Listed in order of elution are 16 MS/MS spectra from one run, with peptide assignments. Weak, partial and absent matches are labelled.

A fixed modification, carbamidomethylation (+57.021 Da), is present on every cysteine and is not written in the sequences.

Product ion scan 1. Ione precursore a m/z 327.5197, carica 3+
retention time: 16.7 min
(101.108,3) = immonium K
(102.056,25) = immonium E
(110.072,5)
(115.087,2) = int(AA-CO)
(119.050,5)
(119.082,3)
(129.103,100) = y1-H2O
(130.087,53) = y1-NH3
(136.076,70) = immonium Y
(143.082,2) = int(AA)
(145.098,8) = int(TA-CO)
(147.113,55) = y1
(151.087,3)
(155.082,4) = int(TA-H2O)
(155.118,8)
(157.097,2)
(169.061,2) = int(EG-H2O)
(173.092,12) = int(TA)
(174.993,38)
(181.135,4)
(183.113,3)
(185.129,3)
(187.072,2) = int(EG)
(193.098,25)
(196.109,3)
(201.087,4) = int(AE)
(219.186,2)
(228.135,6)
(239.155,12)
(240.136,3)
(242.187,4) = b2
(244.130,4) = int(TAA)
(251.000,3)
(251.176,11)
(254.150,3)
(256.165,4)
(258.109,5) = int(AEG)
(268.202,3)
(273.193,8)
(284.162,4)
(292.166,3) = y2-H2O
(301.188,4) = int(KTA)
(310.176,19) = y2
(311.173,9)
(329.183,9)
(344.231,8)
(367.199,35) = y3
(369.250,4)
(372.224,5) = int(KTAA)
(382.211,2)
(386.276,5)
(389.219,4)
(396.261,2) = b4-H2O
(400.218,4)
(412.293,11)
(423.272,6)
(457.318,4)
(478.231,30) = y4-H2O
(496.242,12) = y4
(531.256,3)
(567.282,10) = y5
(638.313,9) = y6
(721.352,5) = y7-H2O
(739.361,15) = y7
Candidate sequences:
  IKTAAEGYK | secure, 99%

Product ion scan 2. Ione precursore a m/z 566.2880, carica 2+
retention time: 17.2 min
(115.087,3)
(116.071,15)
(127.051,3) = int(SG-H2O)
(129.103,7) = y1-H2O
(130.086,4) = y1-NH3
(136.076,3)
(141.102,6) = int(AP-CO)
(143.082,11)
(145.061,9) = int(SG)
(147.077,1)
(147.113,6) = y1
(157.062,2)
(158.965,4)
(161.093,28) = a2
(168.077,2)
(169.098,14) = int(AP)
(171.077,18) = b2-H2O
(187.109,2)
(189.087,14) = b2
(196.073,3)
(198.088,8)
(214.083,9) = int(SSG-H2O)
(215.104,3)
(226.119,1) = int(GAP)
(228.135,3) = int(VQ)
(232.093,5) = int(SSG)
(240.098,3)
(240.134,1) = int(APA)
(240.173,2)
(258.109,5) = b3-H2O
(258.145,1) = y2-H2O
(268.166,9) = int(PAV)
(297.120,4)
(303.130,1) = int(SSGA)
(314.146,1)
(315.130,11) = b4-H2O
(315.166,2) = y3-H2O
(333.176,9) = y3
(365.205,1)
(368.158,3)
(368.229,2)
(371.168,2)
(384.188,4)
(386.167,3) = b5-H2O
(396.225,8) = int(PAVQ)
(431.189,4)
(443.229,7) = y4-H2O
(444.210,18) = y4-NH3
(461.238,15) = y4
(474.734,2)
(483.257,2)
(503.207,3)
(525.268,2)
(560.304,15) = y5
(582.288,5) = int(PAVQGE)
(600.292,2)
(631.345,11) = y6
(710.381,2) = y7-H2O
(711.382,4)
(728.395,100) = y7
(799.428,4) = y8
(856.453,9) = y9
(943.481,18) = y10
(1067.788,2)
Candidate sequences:
  TSSGAPAVQGEK | secure, 99%

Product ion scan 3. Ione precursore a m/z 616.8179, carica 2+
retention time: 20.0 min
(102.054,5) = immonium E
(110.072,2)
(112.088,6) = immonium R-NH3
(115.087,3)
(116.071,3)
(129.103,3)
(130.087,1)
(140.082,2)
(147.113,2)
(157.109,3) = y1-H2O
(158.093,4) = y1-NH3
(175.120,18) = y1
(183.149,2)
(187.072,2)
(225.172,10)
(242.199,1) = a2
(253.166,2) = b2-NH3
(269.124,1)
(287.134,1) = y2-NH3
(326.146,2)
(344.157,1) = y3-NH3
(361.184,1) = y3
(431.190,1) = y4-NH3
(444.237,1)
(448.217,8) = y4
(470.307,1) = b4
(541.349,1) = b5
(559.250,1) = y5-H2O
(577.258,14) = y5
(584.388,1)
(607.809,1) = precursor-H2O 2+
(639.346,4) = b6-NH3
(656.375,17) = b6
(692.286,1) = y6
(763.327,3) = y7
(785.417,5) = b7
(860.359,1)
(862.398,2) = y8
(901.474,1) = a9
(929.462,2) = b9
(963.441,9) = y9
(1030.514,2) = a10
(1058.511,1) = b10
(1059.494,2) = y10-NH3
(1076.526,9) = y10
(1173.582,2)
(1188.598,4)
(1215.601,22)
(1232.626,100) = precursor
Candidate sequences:
  RITVADESGER | secure, 99%

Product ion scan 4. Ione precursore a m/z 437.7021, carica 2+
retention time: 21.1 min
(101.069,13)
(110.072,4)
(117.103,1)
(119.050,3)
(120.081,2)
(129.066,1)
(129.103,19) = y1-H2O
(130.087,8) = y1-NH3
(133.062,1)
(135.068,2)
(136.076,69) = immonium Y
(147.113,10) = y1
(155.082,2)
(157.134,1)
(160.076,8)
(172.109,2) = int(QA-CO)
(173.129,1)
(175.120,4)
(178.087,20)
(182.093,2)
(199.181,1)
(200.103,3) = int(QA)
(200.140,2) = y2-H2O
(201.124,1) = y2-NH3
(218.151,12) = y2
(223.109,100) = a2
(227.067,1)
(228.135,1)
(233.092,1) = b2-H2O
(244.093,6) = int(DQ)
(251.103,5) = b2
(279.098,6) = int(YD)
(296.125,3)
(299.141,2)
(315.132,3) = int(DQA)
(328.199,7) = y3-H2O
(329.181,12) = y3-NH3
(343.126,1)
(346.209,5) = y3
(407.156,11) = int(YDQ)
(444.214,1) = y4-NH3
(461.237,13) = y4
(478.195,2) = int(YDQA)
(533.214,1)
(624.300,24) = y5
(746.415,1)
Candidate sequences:
  SYYDQAK | secure, 99%

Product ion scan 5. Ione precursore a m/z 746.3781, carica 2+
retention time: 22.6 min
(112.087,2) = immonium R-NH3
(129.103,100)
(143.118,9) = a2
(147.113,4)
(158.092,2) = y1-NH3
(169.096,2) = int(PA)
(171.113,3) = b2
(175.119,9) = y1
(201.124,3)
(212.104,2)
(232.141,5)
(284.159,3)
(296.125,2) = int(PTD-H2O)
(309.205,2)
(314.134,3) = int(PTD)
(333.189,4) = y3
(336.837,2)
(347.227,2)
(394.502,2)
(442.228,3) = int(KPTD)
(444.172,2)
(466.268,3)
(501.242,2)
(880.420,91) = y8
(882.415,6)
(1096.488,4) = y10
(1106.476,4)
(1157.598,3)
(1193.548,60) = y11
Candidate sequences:
  AVKPTDPAYSEASR | probable, 90%

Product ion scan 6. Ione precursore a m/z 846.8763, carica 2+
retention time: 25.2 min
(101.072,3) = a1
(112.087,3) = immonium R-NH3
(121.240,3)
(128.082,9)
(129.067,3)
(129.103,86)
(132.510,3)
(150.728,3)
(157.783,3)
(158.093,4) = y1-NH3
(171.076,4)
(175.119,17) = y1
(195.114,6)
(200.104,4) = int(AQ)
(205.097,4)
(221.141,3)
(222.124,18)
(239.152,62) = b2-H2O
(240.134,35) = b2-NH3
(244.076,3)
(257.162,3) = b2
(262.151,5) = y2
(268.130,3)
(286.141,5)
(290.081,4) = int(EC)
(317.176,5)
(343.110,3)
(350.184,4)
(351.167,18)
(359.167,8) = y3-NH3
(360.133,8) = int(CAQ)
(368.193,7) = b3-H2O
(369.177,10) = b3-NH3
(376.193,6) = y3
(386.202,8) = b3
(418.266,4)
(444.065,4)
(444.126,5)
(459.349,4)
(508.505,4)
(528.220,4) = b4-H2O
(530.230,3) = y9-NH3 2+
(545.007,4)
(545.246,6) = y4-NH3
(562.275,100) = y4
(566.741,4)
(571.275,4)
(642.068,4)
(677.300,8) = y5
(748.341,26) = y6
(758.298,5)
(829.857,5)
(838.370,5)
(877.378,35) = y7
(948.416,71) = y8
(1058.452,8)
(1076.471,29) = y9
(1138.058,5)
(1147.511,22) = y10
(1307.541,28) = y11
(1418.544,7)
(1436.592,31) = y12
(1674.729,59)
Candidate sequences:
  QKECAQAEADWNSR | secure, 99%

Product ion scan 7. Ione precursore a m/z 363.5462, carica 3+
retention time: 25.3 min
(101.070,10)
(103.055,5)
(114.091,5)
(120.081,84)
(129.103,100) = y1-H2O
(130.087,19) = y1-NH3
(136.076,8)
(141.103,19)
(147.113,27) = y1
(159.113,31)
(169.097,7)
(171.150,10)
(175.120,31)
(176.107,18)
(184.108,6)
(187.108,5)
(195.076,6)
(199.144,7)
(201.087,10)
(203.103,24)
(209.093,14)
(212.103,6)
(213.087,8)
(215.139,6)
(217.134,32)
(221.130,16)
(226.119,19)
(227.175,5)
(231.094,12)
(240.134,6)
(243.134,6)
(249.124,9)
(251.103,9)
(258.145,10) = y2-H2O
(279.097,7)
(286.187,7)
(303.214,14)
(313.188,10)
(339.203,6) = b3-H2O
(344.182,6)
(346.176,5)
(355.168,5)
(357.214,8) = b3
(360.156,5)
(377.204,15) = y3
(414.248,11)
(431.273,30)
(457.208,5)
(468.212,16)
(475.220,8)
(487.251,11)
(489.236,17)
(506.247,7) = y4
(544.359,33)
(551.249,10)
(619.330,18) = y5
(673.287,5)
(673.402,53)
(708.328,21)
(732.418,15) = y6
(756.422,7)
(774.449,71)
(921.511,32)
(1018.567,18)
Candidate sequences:
  IDKILETEK | probable, 90%
Likely also present: APFTEIQKR [z=3] - 169.10 (b2), 175.12 (y1), 303.21 (y2), 431.27 (y3), 544.36 (y4), 673.40 (y5), 774.45 (y6), 1018.57 (y8)

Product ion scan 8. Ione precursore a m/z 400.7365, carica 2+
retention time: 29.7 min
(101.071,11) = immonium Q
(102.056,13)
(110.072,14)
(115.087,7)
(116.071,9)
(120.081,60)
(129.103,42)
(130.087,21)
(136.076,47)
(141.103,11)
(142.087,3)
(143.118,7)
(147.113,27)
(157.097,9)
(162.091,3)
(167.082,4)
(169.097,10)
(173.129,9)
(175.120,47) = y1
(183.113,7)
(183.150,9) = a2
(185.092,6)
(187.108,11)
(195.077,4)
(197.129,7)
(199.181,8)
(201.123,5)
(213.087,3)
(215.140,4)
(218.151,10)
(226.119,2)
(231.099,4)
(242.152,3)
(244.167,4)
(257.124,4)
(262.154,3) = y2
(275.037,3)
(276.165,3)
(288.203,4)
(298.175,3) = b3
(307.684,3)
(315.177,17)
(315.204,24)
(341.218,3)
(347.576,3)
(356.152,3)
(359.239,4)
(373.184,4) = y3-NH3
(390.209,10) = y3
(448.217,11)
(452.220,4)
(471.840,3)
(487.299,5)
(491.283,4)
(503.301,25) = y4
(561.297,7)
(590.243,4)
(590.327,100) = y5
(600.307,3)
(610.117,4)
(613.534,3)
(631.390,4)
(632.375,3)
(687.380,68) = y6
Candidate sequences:
  LPSLQSR | secure, 99%

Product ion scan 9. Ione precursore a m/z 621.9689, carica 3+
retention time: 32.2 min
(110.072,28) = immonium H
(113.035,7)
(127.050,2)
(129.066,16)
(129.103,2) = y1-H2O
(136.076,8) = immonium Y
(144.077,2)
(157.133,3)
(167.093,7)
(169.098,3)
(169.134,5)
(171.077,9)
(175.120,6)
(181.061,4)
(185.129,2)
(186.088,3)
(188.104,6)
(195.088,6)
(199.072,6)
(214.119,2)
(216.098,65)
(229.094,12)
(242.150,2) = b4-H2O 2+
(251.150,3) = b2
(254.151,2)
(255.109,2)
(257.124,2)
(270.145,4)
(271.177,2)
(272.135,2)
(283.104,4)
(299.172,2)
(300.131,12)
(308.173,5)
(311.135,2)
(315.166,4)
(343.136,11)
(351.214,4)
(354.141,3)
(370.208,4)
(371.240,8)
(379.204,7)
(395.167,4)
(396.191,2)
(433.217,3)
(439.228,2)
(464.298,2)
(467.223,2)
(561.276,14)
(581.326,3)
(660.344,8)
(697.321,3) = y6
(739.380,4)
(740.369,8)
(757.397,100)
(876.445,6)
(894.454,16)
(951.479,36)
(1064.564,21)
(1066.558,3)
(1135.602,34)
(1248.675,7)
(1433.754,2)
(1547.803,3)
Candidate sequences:
  LHHISSSEYLNYESGK | uncertain, 60%
Likely also present: TNVNGGAIALGHPVGASGNR [z=3] - 175.12 (y1), 216.10 (b2), 315.17 (b3), 433.22 (y4), 561.28 (y6), 660.34 (y7), 757.40 (y8), 894.45 (y9), 951.48 (y10), 1064.56 (y11), 1135.60 (y12), 1248.68 (y13), 1433.75 (y16), 1547.80 (y17)

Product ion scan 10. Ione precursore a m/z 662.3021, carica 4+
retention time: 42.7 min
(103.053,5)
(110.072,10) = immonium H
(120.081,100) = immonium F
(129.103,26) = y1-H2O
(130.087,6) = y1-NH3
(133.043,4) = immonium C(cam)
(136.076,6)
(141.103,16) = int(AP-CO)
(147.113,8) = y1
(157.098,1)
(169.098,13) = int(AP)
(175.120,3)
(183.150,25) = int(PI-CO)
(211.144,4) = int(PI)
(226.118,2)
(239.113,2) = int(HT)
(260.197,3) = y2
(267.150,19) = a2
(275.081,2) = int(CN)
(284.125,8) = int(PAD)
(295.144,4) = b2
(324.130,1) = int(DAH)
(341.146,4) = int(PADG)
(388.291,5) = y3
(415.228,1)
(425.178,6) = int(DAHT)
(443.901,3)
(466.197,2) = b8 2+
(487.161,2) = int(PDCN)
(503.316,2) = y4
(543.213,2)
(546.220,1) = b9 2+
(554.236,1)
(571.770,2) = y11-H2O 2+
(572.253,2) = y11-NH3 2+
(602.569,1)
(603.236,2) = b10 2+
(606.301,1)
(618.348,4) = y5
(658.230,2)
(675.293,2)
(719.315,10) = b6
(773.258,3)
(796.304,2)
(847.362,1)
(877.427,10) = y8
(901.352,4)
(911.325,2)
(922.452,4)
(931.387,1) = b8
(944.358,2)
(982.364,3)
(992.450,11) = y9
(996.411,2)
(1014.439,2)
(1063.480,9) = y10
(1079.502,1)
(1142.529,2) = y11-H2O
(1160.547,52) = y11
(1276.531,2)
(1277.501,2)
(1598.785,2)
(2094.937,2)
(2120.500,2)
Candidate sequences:
  FFDAHTPDCNAPIPADGSDDDKLK | secure, 99%

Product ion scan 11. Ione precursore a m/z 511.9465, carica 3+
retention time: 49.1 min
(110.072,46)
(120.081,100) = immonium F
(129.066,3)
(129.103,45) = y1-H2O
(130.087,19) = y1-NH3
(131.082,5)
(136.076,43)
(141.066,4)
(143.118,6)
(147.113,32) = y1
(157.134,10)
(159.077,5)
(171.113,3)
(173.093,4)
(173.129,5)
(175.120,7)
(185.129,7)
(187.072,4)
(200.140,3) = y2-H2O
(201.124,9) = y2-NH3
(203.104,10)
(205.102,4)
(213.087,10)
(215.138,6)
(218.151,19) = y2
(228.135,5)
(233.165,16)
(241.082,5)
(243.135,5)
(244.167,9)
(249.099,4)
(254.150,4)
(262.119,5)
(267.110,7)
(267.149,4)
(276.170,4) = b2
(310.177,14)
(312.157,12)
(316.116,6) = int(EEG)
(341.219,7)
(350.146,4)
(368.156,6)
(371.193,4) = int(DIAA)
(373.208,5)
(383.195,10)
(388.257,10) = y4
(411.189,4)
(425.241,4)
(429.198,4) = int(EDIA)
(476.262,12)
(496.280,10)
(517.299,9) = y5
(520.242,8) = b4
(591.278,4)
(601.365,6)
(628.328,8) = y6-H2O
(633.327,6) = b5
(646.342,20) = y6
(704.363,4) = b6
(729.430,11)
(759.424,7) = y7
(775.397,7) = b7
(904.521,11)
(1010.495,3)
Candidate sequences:
  FKEDIAAIEEGIAK | secure, 99%

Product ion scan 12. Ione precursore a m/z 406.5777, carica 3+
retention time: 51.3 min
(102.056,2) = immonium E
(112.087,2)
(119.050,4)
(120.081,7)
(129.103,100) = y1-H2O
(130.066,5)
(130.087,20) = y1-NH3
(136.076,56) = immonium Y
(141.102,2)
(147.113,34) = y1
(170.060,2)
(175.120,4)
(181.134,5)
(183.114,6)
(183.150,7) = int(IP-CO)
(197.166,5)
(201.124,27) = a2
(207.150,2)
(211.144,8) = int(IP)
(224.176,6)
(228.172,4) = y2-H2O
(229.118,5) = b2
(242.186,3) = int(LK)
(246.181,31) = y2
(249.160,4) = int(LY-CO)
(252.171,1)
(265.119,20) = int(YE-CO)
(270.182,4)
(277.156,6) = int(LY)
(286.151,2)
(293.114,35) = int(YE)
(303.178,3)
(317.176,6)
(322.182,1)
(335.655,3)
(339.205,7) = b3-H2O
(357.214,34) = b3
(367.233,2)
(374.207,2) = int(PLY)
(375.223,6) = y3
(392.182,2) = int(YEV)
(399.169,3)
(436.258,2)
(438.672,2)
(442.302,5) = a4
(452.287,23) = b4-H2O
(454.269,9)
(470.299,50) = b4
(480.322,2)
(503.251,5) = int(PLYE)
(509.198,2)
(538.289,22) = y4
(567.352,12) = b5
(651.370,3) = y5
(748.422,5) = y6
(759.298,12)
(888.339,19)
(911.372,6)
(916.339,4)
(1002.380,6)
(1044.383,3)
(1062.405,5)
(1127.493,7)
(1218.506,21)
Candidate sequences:
  DLKIPLYEVK | secure, 99%

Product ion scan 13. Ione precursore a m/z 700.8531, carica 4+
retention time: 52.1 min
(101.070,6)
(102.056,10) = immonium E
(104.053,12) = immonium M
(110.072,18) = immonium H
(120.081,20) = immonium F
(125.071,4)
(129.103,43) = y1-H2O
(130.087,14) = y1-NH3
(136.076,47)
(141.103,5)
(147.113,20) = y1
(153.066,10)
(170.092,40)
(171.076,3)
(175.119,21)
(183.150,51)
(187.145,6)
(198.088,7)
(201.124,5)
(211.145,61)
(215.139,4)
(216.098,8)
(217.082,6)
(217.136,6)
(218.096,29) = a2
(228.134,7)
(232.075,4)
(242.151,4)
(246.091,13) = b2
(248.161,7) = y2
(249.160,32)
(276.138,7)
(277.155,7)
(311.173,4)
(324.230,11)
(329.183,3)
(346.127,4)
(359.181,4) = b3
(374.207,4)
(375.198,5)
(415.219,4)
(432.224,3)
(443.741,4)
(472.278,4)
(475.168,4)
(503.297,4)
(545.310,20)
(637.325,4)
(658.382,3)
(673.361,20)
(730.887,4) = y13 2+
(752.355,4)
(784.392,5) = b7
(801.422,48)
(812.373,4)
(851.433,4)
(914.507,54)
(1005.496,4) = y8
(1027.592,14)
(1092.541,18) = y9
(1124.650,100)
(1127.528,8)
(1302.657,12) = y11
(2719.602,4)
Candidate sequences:
  NMLNTLPNHFASGTPLSEEELKETK | probable, 90%
Likely also present: LYPLIQQGIAER [z=2] - 175.12 (y1), 277.16 (b2), 374.21 (b3), 375.20 (y3), 673.36 (y6), 801.42 (y7), 914.51 (y8), 1027.59 (y9), 1124.65 (y10)

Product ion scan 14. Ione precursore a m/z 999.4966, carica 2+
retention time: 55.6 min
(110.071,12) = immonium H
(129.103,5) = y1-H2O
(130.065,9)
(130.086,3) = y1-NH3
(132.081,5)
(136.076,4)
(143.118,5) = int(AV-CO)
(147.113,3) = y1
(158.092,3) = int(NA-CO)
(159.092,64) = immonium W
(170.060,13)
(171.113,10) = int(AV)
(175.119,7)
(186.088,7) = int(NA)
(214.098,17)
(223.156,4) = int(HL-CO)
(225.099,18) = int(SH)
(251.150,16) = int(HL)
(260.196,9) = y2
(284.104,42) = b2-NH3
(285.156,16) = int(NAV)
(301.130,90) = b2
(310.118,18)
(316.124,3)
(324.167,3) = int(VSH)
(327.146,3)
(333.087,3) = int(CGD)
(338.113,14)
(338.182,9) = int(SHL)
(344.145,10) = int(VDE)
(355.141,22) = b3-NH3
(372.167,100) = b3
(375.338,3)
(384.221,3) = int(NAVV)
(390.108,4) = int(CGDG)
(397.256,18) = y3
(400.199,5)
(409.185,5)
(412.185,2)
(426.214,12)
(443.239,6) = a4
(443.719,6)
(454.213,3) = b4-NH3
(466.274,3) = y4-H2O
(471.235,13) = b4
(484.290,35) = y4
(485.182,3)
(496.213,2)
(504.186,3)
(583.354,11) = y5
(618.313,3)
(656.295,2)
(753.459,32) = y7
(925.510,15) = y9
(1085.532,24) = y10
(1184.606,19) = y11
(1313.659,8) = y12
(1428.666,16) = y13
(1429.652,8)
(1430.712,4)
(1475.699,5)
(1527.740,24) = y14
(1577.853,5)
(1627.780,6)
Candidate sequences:
  WNAVVDEVCGDGLVSHLK | secure, 99%

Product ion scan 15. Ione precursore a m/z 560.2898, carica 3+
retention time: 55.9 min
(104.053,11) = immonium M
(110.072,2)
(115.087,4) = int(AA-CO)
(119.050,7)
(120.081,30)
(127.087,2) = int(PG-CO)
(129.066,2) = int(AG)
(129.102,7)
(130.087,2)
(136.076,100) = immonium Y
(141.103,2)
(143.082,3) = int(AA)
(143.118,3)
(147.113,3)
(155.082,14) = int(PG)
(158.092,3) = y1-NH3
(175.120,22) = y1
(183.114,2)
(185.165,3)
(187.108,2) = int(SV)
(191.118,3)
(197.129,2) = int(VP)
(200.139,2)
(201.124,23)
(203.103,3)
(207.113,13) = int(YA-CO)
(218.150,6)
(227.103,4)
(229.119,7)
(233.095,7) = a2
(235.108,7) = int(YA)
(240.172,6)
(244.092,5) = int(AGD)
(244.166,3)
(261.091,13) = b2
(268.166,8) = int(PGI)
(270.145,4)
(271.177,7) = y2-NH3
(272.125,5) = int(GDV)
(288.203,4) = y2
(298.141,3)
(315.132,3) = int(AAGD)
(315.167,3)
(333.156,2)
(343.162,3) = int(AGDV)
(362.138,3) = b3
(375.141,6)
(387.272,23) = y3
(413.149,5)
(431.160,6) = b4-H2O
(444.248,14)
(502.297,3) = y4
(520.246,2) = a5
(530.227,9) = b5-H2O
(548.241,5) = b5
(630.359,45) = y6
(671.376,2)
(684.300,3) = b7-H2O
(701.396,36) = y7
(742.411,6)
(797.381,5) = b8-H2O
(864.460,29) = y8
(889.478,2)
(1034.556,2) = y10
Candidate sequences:
  METSVPGIYAAGDVIR | secure, 99%
Likely also present: DLFANLPEAK [z=2] - 147.11 (y1), 218.15 (y2), 229.12 (b2), 444.25 (y4), 671.38 (y6), 742.41 (y7), 889.48 (y8)

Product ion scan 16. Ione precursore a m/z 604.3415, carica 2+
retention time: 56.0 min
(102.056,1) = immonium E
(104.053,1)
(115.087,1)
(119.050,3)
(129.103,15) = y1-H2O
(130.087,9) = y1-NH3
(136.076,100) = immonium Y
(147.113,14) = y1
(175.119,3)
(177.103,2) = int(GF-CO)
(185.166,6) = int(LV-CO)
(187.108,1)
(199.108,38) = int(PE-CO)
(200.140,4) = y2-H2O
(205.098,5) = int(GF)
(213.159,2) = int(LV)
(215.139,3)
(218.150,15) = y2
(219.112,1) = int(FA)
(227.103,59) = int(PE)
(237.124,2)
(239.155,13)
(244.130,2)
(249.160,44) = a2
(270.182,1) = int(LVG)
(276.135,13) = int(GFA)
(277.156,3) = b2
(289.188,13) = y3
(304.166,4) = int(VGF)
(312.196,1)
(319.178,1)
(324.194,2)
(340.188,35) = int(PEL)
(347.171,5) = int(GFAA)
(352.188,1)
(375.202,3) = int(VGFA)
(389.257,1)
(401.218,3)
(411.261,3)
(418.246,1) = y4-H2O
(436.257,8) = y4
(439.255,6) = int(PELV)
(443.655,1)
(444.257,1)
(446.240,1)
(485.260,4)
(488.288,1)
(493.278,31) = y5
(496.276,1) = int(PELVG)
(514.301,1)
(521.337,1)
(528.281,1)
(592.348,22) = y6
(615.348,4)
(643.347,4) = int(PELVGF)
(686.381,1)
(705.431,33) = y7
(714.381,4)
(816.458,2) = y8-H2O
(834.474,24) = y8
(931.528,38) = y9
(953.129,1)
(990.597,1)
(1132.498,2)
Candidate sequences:
  IYPELVGFAAK | secure, 99%

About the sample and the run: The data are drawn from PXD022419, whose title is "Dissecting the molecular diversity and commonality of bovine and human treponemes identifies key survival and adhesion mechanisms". Proteins were subjected to digestion with trypsin. Mass spectrometer used: Q Exactive.